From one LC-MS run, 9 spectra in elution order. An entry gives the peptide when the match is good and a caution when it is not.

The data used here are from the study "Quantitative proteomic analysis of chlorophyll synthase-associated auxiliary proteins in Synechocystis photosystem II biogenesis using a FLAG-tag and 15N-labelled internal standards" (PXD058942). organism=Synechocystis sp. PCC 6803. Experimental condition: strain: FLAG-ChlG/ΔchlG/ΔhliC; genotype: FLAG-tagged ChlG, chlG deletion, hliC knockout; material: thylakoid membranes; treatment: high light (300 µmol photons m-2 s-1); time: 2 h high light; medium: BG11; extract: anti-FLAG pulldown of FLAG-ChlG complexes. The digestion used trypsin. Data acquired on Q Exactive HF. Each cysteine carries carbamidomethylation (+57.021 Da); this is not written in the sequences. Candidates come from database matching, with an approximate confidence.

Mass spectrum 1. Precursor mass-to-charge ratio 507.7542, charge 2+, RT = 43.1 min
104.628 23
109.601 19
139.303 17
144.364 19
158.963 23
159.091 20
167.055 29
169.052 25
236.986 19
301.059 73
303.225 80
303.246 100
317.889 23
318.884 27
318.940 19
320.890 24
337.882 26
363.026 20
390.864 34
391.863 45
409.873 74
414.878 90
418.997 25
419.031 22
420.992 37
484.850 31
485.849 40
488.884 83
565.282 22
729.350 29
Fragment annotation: none made
Candidate peptides: unidentified

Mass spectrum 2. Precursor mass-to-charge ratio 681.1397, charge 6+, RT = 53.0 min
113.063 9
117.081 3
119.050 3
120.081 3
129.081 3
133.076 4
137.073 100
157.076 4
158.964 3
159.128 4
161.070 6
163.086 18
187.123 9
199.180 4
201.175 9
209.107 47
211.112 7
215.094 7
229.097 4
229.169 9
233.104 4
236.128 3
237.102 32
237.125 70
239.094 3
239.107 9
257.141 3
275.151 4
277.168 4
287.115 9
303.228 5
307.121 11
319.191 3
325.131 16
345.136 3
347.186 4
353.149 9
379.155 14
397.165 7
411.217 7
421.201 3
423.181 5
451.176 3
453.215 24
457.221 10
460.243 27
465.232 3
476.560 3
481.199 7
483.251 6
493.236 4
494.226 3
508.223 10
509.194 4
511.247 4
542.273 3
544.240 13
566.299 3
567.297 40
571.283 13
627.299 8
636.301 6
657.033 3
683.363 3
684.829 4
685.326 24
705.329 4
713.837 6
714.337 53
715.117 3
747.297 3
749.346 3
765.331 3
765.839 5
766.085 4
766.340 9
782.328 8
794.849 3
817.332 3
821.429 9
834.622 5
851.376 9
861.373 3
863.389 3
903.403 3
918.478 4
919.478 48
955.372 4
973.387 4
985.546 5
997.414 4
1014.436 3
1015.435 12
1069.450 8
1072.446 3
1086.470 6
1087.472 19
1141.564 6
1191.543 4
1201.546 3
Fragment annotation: none made
Candidate peptides: unknown

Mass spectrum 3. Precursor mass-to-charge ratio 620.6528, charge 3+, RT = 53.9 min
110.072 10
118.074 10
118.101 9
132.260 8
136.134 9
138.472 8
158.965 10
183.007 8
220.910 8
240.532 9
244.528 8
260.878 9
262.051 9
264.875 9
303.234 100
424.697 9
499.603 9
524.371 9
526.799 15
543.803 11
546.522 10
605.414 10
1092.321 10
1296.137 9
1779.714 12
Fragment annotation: none made
Candidate peptides: not identified

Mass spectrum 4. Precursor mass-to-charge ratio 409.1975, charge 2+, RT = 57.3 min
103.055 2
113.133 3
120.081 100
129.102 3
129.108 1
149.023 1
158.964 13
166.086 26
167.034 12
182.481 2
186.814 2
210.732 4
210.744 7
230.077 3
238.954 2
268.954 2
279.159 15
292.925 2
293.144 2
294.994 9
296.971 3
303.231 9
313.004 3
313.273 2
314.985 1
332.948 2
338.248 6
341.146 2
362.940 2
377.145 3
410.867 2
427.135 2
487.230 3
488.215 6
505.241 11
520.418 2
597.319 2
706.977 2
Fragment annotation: none made
Candidate peptides: not identified

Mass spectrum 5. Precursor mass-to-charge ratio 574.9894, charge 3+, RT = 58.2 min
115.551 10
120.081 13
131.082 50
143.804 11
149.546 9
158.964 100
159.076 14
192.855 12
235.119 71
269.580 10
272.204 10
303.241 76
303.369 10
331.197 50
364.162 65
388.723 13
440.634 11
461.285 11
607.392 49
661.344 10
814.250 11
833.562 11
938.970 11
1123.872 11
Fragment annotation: 607.39 y5 | 833.56 y7 +IL | 159.08 b2 +SA | 131.08 a2 | 461.29 int ILPH | 120.08 immonium F
Candidate peptides:
#1 SADFNNLQILPHILK - 0.60

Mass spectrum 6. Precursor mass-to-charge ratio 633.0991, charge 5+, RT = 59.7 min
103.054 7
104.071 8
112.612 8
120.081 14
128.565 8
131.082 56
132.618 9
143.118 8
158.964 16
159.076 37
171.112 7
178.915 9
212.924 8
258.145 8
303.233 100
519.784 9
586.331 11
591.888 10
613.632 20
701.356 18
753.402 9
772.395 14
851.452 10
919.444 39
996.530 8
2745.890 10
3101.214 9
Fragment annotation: none made
Candidate peptides: unassigned

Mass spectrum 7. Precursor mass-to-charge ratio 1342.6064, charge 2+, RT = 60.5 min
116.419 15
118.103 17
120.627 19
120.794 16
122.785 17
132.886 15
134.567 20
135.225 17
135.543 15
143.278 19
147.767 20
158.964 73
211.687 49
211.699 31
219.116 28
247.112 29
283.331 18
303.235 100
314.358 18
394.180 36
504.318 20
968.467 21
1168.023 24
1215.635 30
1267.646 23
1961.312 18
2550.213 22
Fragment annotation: none made
Candidate peptides: not identified

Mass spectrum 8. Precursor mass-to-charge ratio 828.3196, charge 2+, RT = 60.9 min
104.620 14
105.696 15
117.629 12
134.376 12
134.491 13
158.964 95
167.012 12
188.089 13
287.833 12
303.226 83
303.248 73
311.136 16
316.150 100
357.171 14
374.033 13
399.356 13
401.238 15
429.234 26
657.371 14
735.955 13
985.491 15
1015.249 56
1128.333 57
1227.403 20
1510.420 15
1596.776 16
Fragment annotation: none made
Candidate peptides: none found

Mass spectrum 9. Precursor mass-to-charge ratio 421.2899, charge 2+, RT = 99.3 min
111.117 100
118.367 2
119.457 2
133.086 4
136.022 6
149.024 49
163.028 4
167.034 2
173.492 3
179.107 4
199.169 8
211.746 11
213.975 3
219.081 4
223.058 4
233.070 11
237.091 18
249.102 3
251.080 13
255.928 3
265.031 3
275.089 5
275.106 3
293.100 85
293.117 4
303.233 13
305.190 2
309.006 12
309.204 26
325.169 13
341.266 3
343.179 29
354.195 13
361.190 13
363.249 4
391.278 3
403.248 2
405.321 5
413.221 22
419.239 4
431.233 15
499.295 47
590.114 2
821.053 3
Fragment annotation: none made
Candidate peptides: unidentified